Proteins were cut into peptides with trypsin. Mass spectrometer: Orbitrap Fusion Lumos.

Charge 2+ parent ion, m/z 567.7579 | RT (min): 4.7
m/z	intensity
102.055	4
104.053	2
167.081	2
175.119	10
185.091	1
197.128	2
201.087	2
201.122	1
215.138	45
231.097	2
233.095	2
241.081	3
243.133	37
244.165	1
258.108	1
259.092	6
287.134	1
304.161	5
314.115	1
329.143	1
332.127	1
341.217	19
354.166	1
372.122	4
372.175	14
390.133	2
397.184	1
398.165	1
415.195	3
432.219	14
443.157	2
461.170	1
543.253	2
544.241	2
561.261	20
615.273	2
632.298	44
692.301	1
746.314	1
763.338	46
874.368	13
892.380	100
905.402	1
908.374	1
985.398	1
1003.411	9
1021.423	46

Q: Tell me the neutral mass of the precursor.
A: M = (m/z − 1.00728) × 2 = 1133.501 Da.

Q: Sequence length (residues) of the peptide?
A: Its length is 9 residues.

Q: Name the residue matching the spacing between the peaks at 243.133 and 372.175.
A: The residue matching the gap of 129.042 is glutamate (E), residue mass 129.043.

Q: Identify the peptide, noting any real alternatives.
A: IEEMAEQER
Estimated confidence: 99%

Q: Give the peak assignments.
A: imm E 102.055, imm M 104.053, y1 175.119, internal AE 201.087, a2 215.138, internal EE-CO 231.097, internal EE-H2O 241.081, b2 243.133, internal EQ 258.108, internal EE 259.092, y2-NH3 287.134, y2 304.161, internal EMA-H2O 314.115, internal AEQ 329.143, internal EMA 332.127, b3-H2O 354.166, internal EEM-H2O 372.122, b3 372.175, internal EEM 390.133, y3-NH3 415.195, y3 432.219, internal EEMA 461.170, y4-H2O 543.253, y4-NH3 544.241, y4 561.261, y5-NH3 615.273, y5 632.298, y6-NH3 746.314, y6 763.338, y7-H2O 874.368, y7 892.380, y8-H2O 1003.411, y8 1021.423

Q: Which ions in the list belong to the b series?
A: b2 and b3.

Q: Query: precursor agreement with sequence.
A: Since the calculated m/z is 567.7584, the error works out to -0.9 ppm.

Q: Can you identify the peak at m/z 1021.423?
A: That's y8 at m/z 1021.423, in other words the last 8 residues (EEMAEQER), charge 1+.

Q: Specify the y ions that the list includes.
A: y1, y2, y3, y4, y5, y6, y7 and y8.